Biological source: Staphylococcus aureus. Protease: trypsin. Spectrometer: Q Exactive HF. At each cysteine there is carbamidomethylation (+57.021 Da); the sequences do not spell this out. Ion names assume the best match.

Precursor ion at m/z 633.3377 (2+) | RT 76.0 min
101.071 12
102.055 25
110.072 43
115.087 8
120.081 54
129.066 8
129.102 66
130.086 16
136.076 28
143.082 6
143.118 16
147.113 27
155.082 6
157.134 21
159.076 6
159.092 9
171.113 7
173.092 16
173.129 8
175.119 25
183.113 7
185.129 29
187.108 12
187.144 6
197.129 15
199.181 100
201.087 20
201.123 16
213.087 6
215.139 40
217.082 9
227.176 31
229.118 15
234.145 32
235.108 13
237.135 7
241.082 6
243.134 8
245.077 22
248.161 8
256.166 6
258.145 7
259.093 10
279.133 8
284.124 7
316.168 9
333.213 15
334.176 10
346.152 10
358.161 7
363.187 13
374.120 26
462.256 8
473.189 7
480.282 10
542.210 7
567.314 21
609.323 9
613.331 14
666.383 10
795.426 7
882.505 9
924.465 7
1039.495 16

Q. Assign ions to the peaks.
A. 102.055 a1+, 120.081 imm. F, 129.102 y1-H2O+, 130.086 y1-NH3+, 147.113 y1+, 215.139 a2+, 243.134 b2+, 258.145 y2-H2O+, 363.187 y3+, 462.256 y4+, 609.323 y5+

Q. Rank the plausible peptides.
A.
1) EIAETLFVSEK - very high

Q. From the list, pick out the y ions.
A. y1, y3, y4 and y5.

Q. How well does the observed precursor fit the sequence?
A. Theoretical m/z = 633.3348, thus error = +4.6 ppm.

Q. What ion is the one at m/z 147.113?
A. The annotation at m/z 147.113 is y1+, which stands for the last residue (K), charge 1+.